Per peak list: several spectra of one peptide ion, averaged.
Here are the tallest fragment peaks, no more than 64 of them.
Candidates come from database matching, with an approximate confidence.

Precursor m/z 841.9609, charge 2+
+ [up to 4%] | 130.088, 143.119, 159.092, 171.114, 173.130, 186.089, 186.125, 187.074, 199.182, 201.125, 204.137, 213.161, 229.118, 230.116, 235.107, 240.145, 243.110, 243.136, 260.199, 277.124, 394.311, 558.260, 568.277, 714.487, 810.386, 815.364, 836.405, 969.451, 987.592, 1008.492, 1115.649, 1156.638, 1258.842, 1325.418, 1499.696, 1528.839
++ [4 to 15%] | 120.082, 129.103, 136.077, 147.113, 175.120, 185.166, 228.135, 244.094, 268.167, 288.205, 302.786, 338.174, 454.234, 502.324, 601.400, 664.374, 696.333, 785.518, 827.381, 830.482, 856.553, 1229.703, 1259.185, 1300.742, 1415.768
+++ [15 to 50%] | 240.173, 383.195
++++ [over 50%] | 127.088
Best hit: [+57.0215]-PLDANQMAALVELLK [firm, 99%]
Intensity explained: 71%; Bonds covered: 13 of 14; Source protein: Aconitate hydratase B (acnB, P36683)
Assignments:
* 127.088 = a1
* 129.103 = y1-H2O
* 130.088 = y1-NH3
* 147.113 = y1
* 185.166 = int. LV-CO
* 186.089 = int. AN
* 187.074 = int. DA
* 201.125 = int. LD-CO
* 213.161 = int. LV
* 229.118 = int. LD
* 240.173 = a2
* 243.110 = int. NQ
* 243.136 = int. EL
* 260.199 = y2
* 268.167 = b2
* 383.195 = b3
* 454.234 = b4
* 502.324 = y4
* 568.277 = b5
* 601.400 = y5
* 696.333 = b6
* 714.487 = y6
* 785.518 = y7
* 827.381 = b7
* 856.553 = y8
* 969.451 = b9
* 987.592 = y9
* 1115.649 = y10
* 1229.703 = y11
* 1300.742 = y12
* 1415.768 = y13
* 1528.839 = y14

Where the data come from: Sample from Escherichia coli. The fragmentation method was HCD.